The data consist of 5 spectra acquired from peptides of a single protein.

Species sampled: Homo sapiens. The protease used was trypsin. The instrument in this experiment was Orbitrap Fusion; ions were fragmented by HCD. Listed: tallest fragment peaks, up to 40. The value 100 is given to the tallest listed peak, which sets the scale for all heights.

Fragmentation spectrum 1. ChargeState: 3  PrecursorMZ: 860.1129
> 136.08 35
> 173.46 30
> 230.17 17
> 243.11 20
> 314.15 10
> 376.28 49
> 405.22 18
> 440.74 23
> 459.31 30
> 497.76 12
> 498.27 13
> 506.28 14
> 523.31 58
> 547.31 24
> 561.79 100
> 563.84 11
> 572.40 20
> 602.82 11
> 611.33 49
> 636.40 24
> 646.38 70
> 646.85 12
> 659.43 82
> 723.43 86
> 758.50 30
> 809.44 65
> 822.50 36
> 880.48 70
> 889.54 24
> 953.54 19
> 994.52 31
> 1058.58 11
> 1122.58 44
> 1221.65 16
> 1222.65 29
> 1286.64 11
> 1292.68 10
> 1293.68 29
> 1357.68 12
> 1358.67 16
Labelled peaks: [(376.28, "y1 +K[TMT6plex]"), (523.31, "y2 +M[Oxidation]"), (636.40, "y3 +L"), (723.43, "y4 +S"), (822.50, "y5 +V"), (953.54, "y6 +M"), (1286.64, "y9 +SDM"), (1357.68, "y10 +A"), (547.31, "b3 +[TMT6plex]-GLM[Oxidation]"), (646.38, "b4 +V"), (809.44, "b5 +Y"), (880.48, "b6 +A"), (994.52, "b7 +N"), (1122.58, "b8 +Q"), (1221.65, "b9 +V"), (1292.68, "b10 +A"), (459.31, "y2-CH4SO"), (572.40, "y3-CH4SO"), (659.43, "y4-CH4SO"), (758.50, "y5-CH4SO"), (889.54, "y6-CH4SO"), (1222.65, "y9-CH4SO"), (1293.68, "y10-CH4SO"), (1058.58, "b8-CH4SO"), (243.11, "internal-NQ"), (314.15, "internal-ANQ"), (136.08, "imm. Y"), (230.17, "tag ion"), (1358.67, "y10 iso1")]
Call: [TMT6plex]-GLM[Oxidation]VYANQVASDMMVSLM[Oxidation]K[TMT6plex]
Reliability: firm, 99%

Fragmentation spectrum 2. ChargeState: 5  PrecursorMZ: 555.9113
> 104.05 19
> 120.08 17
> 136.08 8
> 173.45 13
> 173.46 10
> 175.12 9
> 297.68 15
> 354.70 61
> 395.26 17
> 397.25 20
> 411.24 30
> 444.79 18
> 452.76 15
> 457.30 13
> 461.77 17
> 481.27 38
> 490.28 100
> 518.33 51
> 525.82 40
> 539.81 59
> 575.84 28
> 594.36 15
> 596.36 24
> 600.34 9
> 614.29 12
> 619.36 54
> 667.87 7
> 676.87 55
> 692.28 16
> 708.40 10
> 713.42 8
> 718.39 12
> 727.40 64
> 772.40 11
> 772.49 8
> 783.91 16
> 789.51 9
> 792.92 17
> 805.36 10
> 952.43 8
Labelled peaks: [(175.12, "y1 +R"), (789.51, "y5"), (395.26, "y5^2+"), (444.79, "y6^2+ +V"), (518.33, "y7^2+ +F"), (575.84, "y8^2+ +D"), (619.36, "y9^2+ +S"), (676.87, "y10^2+ +D"), (727.40, "y11^2+ +T"), (792.92, "y12^2+ +M"), (457.30, "b2 +[TMT6plex]-NL"), (594.36, "b3 +H"), (297.68, "b3^2+"), (708.40, "b4 +N"), (354.70, "b4^2+"), (411.24, "b5^2+ +I"), (461.77, "b6^2+ +T"), (490.28, "b7^2+ +G"), (539.81, "b8^2+ +V"), (596.36, "b9^2+ +L"), (772.49, "y5-NH3"), (667.87, "y10-H2O^2+"), (718.39, "y11-H2O^2+"), (783.91, "y12-H2O^2+"), (452.76, "b6-H2O^2+"), (481.27, "b7-H2O^2+"), (104.05, "imm. M"), (120.08, "imm. F")]
Call: [TMT6plex]-NLHNITGVLMTDSDFVSAVK[TMT6plex]R
Reliability: firm, 99%
Another precursor seems to contribute: [TMT6plex]-LPC[Carbamidomethyl]IFIC[Carbamidomethyl]ENNR, charge 3, m/z 555.62; its peaks: b3 600.34, y5 692.28, b4 713.42, y6 805.36, y7 952.43

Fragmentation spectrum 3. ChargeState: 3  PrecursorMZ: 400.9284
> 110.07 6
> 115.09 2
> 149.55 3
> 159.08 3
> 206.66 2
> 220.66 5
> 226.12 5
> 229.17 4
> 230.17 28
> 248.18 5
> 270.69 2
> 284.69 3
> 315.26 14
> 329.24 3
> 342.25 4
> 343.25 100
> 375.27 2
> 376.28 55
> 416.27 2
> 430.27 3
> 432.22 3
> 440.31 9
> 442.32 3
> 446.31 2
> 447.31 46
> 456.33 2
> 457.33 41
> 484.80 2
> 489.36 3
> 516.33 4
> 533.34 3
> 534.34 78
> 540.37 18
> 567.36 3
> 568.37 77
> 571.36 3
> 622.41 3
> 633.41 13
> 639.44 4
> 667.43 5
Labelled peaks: [(376.28, "y1 +K[TMT6plex]"), (447.31, "y2 +A"), (534.34, "y3 +S"), (633.41, "y4 +V"), (343.25, "b1 +[TMT6plex]-L"), (440.31, "b2 +P"), (568.37, "b3 +Q"), (667.43, "b4 +V"), (516.33, "y3-H2O"), (315.26, "a1"), (540.37, "a3"), (639.44, "a4"), (159.08, "internal-SA"), (226.12, "internal-PQ"), (230.17, "tag ion")]
Call: [TMT6plex]-LPQVSAK[TMT6plex]
Reliability: firm, 99%

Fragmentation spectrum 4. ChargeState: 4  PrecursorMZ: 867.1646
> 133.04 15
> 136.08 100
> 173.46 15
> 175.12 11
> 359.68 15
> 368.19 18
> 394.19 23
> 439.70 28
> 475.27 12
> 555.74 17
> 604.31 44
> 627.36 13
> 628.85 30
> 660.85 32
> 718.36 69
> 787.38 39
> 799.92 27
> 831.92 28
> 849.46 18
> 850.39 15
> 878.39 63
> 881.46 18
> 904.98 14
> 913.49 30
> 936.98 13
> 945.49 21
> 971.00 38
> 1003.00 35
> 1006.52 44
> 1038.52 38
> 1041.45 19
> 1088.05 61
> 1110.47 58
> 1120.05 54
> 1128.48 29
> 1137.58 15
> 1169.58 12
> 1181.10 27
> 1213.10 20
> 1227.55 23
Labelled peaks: [(175.12, "y1 +R"), (627.36, "y5"), (660.85, "y10^2+"), (831.92, "y13^2+ +NID"), (881.46, "y14^2+ +V"), (945.49, "y15^2+ +Q"), (1003.00, "y16^2+ +D"), (1038.52, "y17^2+ +A"), (1120.05, "y18^2+ +Y"), (1169.58, "y19^2+ +V"), (1213.10, "y20^2+ +S"), (475.27, "b3 +[TMT6plex]-ASS"), (604.31, "b4 +E"), (718.36, "b5 +N"), (878.39, "b6 +C[Carbamidomethyl]"), (1041.45, "b7 +Y"), (1128.48, "b8 +S"), (1227.55, "b9 +V"), (628.85, "y10-CH4SO^2+"), (799.92, "y13-CH4SO^2+"), (849.46, "y14-CH4SO^2+"), (913.49, "y15-CH4SO^2+"), (936.98, "y15-NH3^2+"), (971.00, "y16-CH4SO^2+"), (1006.52, "y17-CH4SO^2+"), (1088.05, "y18-CH4SO^2+"), (1137.58, "y19-CH4SO^2+"), (1181.10, "y20-CH4SO^2+"), (1110.47, "b8-H2O"), (133.04, "imm. C(cam)"), (136.08, "imm. Y")]
Call: [TMT6plex]-ASSENC[Carbamidomethyl]YSVYADQVNIDYLM[Oxidation]NRPQNLR
Reliability: firm, 99%

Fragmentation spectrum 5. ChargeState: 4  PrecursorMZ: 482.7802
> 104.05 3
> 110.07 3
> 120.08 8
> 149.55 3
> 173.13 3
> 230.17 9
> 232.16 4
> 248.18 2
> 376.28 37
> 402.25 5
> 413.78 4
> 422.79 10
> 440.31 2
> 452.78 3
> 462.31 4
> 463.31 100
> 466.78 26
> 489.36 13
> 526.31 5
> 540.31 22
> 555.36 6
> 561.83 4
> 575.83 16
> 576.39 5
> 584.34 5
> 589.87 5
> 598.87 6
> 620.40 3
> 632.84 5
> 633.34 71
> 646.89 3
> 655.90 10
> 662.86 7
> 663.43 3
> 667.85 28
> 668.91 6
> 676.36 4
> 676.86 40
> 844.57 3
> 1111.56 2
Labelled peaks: [(376.28, "y1 +K[TMT6plex]"), (463.31, "y2 +S"), (232.16, "y2^2+"), (576.39, "y3 +I"), (663.43, "y4 +S"), (402.25, "b3^2+ +[TMT6plex]-ESK[TMT6plex]"), (466.78, "b4^2+ +E"), (540.31, "b5^2+ +F"), (575.83, "b6^2+ +A"), (633.34, "b7^2+ +D"), (676.86, "b8^2+ +S"), (667.85, "b8-H2O^2+"), (120.08, "imm. F"), (230.17, "tag ion")]
Call: [TMT6plex]-ESK[TMT6plex]EFADSISK[TMT6plex]
Reliability: firm, 99%

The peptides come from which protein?
A-kinase anchor protein 4 (AKAP4, Q5JQC9).

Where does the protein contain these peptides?
ASSENCYSVYADQVNIDYLMNRPQNLR (150-176), ESKEFADSISK (321-331), GLMVYANQVASDMMVSLMK (332-350), NLHNITGVLMTDSDFVSAVKR (389-409), LPQVSAK (804-810).

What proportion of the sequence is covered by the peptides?
Of 854 residues, they cover 85 (10%).